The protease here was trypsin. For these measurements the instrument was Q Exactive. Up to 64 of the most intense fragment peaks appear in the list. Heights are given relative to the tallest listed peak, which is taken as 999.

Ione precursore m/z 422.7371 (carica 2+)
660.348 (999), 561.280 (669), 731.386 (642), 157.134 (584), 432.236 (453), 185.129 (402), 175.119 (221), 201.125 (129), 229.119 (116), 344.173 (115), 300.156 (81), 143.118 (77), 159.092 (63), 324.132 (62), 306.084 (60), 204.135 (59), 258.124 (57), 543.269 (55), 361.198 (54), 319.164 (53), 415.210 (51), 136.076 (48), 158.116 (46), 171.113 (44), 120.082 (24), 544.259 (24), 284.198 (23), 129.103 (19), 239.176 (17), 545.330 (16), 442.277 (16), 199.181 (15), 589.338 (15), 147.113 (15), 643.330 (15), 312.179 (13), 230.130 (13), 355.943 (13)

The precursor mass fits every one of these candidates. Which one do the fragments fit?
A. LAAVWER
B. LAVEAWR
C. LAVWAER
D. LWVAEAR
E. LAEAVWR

Candidate B.

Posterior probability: 99%
Fragment ions:
- 175.119: y1
- 361.198: y2
- 432.236: y3
- 561.280: y4
- 660.348: y5
- 731.386: y6
- 185.129: b2
- 284.198: b3
- 344.173: y2-NH3
- 415.210: y3-NH3
- 543.269: y4-H2O
- 157.134: a2
- 143.118: internal AV-CO
- 171.113: internal AV
- 201.125: internal VE-CO
- 229.119: internal VE
- 230.130: internal AW-CO
- 258.124: internal AW
- 300.156: internal AVE
- 159.092: immonium W